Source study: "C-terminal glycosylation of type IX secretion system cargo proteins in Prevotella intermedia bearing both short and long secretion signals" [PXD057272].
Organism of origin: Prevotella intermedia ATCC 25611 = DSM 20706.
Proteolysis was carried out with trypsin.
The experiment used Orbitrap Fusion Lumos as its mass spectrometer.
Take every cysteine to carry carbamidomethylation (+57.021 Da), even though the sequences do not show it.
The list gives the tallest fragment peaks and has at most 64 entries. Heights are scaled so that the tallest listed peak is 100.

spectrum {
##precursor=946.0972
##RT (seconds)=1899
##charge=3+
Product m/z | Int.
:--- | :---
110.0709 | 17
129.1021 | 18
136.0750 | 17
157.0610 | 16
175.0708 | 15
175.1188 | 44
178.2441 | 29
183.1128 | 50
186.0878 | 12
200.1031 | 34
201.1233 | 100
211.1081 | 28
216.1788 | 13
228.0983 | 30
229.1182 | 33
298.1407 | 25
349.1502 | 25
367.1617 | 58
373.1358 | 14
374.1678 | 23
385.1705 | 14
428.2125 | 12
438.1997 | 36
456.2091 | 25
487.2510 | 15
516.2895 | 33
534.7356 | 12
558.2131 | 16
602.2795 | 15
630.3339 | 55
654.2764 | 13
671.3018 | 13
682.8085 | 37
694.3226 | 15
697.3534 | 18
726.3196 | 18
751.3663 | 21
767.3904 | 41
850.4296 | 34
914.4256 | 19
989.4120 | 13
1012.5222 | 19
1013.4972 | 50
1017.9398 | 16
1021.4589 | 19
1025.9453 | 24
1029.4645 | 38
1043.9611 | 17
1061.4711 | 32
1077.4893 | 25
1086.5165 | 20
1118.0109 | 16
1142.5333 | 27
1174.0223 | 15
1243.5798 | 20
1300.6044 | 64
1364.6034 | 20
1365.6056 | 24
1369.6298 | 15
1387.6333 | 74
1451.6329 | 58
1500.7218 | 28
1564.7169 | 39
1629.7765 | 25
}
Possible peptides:
1. EVSSAQLANNEELSGTEYM(+15.99)HNNNLR: 99%
Modifications: oxidation on M19 | Molecular formula: C115H182N36O46S | Error: -1.1 ppm | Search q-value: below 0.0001 | Neutral mass: 2835.270 Da
Labelled peaks:
| m/z | ion |
|---|---|
| 110.0709 | imm H |
| 136.0750 | imm Y |
| 157.0610 | internal-SS-H2O |
| 175.0708 | internal-SS |
| 175.1188 | y1 |
| 186.0878 | internal-AN |
| 200.1031 | internal-AQ |
| 201.1233 | a2 |
| 211.1081 | b2-H2O |
| 229.1182 | b2 |
| 298.1407 | b3-H2O |
| 373.1358 | internal-NEE |
| 374.1678 | internal-SSAQ |
| 385.1705 | b4-H2O |
| 456.2091 | b5-H2O |
| 516.2895 | y4 |
| 602.2795 | b6 |
| 630.3339 | y5 |
| 682.8085 | y11^2 |
| 694.3226 | y12-CH4SO^2 |
| 697.3534 | b7-H2O |
| 726.3196 | y12^2 |
| 767.3904 | y6 |
| 850.4296 | y7-CH4SO |
| 914.4256 | y7 |
| 1013.4972 | y8-CH4SO |
| 1025.9453 | y17^2 |
| 1029.4645 | y18-CH4SO^2 |
| 1061.4711 | y18^2 |
| 1077.4893 | y8 |
| 1118.0109 | y19^2 |
| 1142.5333 | y9-CH4SO |
| 1243.5798 | y10-CH4SO |
| 1300.6044 | y11-CH4SO |
| 1364.6034 | y11 |
| 1365.6056 | y11 isotope |
| 1387.6333 | y12-CH4SO |
| 1451.6329 | y12 |
| 1500.7218 | y13-CH4SO |
| 1564.7169 | y13 |